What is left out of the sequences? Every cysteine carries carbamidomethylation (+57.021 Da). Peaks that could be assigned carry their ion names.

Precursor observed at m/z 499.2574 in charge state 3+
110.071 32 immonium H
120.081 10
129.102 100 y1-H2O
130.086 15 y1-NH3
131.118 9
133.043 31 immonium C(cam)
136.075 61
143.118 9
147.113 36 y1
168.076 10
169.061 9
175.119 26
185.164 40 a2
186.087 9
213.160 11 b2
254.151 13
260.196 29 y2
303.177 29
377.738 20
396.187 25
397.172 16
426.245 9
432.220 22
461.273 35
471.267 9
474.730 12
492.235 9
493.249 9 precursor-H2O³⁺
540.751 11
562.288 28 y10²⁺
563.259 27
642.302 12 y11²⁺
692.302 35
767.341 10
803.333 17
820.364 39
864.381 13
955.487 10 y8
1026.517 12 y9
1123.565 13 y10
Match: VLCPAETNHVDIK
Est. probability: 0.99
PTMs: only the fixed ones
Chemical formula: C64H106N18O21S
Calculated mass: 1494.7501 Da
Precursor error: +0.2 ppm
Explained intensity: 43%
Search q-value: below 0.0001
Protein's organism: Mus musculus
Observed mass: 1494.750 Da
Residues whose order the peaks leave open: V1-L2, E6-D11

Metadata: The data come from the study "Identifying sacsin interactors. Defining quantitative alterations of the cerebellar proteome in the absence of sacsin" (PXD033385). Species listed for the study: Homo sapiens and Mus musculus. Recorded for this sample: strain: C57BL/6; material: cerebellum; genotype: Sacs knockout; extract: whole tissue lysate (8 M urea); method: Orbitrap Exploris 480. Digestion: trypsin. Fragmentation used: HCD.